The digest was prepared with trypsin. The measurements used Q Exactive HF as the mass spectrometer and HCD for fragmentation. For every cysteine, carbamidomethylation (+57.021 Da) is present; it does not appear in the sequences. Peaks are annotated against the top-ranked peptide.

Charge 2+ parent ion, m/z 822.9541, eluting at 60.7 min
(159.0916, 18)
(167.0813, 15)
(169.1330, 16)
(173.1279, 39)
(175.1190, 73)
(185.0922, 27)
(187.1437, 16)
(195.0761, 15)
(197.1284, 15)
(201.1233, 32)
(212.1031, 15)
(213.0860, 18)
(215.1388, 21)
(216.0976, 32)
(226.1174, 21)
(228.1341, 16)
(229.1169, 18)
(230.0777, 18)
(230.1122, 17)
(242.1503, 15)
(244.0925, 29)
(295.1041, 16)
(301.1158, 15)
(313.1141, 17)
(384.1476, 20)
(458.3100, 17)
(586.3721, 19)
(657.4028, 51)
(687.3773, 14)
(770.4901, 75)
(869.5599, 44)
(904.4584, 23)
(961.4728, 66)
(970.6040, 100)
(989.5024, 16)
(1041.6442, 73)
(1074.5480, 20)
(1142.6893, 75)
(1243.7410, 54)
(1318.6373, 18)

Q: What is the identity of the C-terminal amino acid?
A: R, that is, arginine.

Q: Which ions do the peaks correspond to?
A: y1 = 175.12, y4 = 458.31, y5 = 586.37, y6 = 657.40, y7 = 770.49, y8 = 869.56, y9 = 970.60, y10 = 1041.64, y11 = 1142.69, y12 = 1243.74, b3 = 244.09, b4 = 301.12, b5-H2O = 384.15, a3 = 216.10, internal-TV-CO = 173.13, internal-TV = 201.12, internal-GDG = 230.08

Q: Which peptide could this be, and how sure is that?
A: AGDGTTTATVLAQAIVR
Probability: 0.99
Runners-up: none close

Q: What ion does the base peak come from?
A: The identity of the m/z 970.6040 peak is y9: the last 9 residues (TVLAQAIVR), charge 1+.

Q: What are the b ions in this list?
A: b3 and b4.

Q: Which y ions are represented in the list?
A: y1, y4, y5, y6, y7, y8, y9, y10, y11 and y12.